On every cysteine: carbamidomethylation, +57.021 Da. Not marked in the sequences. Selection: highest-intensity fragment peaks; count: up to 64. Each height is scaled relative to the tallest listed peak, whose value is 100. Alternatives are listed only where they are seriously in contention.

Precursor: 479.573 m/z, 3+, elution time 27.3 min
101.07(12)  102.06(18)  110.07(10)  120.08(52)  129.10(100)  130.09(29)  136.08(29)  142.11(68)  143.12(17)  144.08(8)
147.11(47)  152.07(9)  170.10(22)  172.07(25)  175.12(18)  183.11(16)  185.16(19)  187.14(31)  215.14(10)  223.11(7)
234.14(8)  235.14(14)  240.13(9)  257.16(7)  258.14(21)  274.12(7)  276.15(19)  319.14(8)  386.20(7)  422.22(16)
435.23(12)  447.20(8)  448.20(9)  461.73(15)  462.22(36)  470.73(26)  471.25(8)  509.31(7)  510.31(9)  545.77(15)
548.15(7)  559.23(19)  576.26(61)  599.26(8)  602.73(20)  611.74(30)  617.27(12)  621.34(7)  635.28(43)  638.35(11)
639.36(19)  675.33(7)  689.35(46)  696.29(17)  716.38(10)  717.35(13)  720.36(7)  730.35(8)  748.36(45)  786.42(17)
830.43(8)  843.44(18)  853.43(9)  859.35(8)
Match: KCTSTGLLNGEEK (prob. 99%)
Molecular formula: C58H101N17O23S
Calculated mass: 1435.6977 Da
Intensity explained: 43%
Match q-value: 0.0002
Precursor neutral mass: 1435.697 Da
Residues whose order the peaks leave open: K1-G6, G10-E11
Peak assignments:
- 102.06: imm(E)
- 129.10: y_1-H2O+
- 130.09: y_1-NH3+
- 147.11: y_1+
- 258.14: y_2-H2O+
- 276.15: y_2+
- 422.22: b_8-H2O++
- 462.22: y_4+
- 559.23: y_5-NH3+
- 576.26: y_5+
- 617.27: b_6-H2O+
- 635.28: b_6+
- 689.35: y_6+
- 730.35: b_7-H2O+
- 748.36: b_7+
- 843.44: b_8-H2O+

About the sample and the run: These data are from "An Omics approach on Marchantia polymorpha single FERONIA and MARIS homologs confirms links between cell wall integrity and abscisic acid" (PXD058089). Taxonomy: Marchantia polymorpha. The sample: run type: fraction series; material: thallus with rhizoids; pooled conditions: Tak-1, Tak-2, Mpfer-1, Mpmri-1; extract: strong cation exchange fractionation; fraction: SCX fraction 7. Enzymatic digestion was performed using trypsin. These are HCD spectra acquired on Q Exactive Plus.